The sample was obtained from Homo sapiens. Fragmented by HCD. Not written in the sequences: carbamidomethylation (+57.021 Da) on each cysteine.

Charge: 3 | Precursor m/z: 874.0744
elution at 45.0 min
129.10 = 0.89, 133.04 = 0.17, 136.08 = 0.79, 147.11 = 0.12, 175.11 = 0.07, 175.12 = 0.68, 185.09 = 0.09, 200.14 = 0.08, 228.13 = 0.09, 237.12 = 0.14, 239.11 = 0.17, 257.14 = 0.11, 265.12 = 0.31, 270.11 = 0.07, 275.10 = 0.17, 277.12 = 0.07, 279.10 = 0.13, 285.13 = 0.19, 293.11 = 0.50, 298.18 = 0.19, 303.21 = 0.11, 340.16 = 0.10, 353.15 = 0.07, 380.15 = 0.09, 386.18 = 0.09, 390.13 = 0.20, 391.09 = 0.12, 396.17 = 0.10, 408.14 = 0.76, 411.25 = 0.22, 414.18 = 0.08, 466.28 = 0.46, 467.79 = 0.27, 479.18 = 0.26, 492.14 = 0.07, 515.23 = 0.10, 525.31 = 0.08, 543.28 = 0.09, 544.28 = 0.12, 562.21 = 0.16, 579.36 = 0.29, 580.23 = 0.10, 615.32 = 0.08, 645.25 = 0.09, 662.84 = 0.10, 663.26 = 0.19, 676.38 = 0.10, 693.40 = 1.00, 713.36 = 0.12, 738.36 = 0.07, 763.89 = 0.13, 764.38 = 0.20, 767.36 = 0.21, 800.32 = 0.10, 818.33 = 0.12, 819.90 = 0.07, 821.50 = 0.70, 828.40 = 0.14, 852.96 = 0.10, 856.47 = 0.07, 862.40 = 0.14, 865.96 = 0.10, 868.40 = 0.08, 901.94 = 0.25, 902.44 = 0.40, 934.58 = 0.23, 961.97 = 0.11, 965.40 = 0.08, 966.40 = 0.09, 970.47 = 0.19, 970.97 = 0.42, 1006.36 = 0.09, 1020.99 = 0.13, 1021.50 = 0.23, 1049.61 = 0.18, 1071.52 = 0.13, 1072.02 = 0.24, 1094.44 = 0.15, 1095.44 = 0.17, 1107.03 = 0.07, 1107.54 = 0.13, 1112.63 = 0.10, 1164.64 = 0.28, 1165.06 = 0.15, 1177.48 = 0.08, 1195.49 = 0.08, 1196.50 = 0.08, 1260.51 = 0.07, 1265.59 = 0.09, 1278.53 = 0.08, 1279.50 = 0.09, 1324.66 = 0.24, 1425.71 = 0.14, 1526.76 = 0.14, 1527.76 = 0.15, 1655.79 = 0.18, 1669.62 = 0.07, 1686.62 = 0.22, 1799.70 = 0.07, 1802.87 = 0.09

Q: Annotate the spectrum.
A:
175.12 → y1
303.21 → y2
466.28 → y3
579.36 → y4
1164.64 → y9
1324.66 → y10
662.84 → y10²⁺
1425.71 → y11
713.36 → y11²⁺
1526.76 → y12
763.89 → y12²⁺
828.40 → y13²⁺
1802.87 → y14
901.94 → y14²⁺
970.47 → y15²⁺
1020.99 → y16²⁺
1071.52 → y17²⁺
1107.03 → y18²⁺
738.36 → y18³⁺
293.11 → b2
408.14 → b3
479.18 → b4
580.23 → b5
818.33 → b7
965.40 → b8
1094.44 → b9
1195.49 → b10
676.38 → y5-H2O
819.90 → y13-NH3²⁺
275.10 → b2-H2O
390.13 → b3-H2O
562.21 → b5-H2O
663.26 → b6-H2O
800.32 → b7-H2O
1177.48 → b10-H2O
1278.53 → b11-H2O
265.12 → a2
380.15 → a3
868.40 → parent-NH3³⁺
239.11 → int TH
257.14 → int HF-CO
277.12 → int FE
279.10 → int YD
285.13 → int HF
340.16 → int TTH
386.18 → int THF
396.17 → int HFE-H2O
414.18 → int HFE
515.23 → int THFE
133.04 → immonium C(cam)
136.08 → immonium Y
764.38 → y12²⁺ 13C
902.44 → y14²⁺ 13C
966.40 → b8 13C
970.97 → y15²⁺ 13C
1021.50 → y16²⁺ 13C
1072.02 → y17²⁺ 13C
1095.44 → b9 13C
1107.54 → y18²⁺ 13C
1196.50 → b10 13C
1527.76 → y12 13C

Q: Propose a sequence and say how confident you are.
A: [Acetyl]-SYDATTHFETTCNDIKDIYKR, probability 95%